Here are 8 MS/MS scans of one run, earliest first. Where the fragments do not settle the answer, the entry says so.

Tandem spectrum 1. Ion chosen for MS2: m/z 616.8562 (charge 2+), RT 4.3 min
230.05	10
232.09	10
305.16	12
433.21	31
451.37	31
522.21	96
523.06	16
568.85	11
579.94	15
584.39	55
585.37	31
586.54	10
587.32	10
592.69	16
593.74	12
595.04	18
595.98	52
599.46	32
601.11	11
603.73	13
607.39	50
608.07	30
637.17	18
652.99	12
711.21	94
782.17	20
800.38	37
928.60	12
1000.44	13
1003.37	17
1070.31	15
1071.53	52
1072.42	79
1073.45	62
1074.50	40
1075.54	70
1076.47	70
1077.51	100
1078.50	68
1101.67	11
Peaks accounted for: nothing assigned
Candidates, best first: no confident match

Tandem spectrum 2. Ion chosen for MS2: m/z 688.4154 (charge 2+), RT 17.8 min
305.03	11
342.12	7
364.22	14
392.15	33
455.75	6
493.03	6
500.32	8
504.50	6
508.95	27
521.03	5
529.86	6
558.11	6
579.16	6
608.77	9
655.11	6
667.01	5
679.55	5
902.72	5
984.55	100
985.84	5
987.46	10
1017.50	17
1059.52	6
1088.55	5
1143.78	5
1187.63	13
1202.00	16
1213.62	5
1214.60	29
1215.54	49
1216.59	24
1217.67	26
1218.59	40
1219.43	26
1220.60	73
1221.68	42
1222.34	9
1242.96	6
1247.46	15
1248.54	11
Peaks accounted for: y9 (984.55), y9++ (493.03), b1 (392.15), b7 (1017.50), b8 (1088.55), y3-NH3 (342.12), b3-H2O (558.11), a1 (364.22), parent-H2O++ (679.55)
Candidates, best first: {"(+304.21)-SPSSLQIALR": 0.45, "none of these": 0.55}

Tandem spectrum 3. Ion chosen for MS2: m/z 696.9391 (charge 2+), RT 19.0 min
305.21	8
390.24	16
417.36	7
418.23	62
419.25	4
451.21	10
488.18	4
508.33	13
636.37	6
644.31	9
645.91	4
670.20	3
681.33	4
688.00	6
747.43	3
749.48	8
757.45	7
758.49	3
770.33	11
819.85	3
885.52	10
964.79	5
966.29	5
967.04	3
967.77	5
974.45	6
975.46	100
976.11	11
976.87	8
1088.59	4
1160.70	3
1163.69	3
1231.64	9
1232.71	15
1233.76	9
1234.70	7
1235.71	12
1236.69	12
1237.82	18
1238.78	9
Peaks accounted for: nothing assigned
Candidates, best first: none found

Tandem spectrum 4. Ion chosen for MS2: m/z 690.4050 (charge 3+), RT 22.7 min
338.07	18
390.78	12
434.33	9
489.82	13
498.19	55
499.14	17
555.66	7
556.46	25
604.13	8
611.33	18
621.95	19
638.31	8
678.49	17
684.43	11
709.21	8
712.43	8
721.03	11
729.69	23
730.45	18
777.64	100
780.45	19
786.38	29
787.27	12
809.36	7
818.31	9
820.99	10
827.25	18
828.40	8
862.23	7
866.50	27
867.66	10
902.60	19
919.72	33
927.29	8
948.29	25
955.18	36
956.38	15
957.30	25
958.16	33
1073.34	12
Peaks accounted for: nothing assigned
Candidates, best first: unidentified

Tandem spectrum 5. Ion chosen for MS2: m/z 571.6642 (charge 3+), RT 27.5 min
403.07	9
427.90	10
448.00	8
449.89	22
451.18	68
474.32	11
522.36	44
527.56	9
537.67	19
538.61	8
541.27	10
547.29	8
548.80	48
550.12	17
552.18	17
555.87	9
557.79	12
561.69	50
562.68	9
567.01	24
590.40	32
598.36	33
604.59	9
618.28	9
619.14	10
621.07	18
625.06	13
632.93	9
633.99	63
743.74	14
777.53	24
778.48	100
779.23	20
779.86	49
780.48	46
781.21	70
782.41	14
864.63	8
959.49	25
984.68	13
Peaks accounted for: nothing assigned
Candidates, best first: unidentified

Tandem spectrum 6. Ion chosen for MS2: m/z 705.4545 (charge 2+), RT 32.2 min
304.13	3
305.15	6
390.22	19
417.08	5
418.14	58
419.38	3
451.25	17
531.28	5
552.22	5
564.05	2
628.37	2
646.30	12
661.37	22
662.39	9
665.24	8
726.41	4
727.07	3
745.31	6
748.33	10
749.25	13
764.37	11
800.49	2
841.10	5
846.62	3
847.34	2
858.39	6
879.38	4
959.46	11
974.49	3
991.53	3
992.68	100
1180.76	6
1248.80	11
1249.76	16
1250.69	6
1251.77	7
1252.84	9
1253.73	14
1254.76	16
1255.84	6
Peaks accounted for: y1 (451.25), y3 (661.37), y4 (748.33), y6 (992.68), b1 (418.14), b4 (749.25), b5 (846.62), b6 (959.46), y6-H2O (974.49), a1 (390.22)
Candidates, best first: {"(+304.21)-LPFSPIK(+304.21)": 0.85, "none of these": 0.15}

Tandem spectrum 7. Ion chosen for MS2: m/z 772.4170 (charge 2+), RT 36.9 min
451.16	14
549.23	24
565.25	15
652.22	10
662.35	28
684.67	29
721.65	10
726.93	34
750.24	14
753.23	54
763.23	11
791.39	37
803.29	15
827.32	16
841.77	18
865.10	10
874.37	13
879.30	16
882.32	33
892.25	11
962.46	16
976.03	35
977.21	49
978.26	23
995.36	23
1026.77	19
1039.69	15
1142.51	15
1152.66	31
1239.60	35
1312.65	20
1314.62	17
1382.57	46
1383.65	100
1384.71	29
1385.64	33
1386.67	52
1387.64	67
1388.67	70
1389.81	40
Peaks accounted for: y5 (652.22), y6 (753.23), y7 (882.32), y8 (995.36), y9 (1142.51), b2 (549.23), b3 (662.35), b4 (791.39), b7 (1152.66), b8 (1312.65), b5-H2O (874.37), parent-H2O++ (763.23)
Candidates, best first: {"(+304.21)-PFLETFIC(+57.02)GR": 0.90}

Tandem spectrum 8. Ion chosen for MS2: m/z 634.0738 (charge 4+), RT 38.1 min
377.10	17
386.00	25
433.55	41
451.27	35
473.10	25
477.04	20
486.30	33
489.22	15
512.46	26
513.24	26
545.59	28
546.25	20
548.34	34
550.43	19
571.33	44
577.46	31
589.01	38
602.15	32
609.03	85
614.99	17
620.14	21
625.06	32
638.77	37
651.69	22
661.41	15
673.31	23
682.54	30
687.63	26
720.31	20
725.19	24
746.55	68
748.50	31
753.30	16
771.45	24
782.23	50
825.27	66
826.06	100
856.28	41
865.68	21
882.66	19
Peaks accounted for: nothing assigned
Candidates, best first: no reliable match

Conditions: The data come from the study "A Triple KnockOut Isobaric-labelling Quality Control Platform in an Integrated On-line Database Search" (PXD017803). Source organism: Saccharomyces cerevisiae. The study presents a quality control platform for isobaric-tag (TMTpro) quantification built on a Triple Knock-Out yeast digest standard, in which knockout channels reveal ratio compression from ion interference. Labelled standard digests are acquired with different acquisition methods to compare interference and instrument performance. The proteins were cleaved with trypsin. The fragmentation method was CID. The fragment scans are low resolution (about ±0.5 m/z).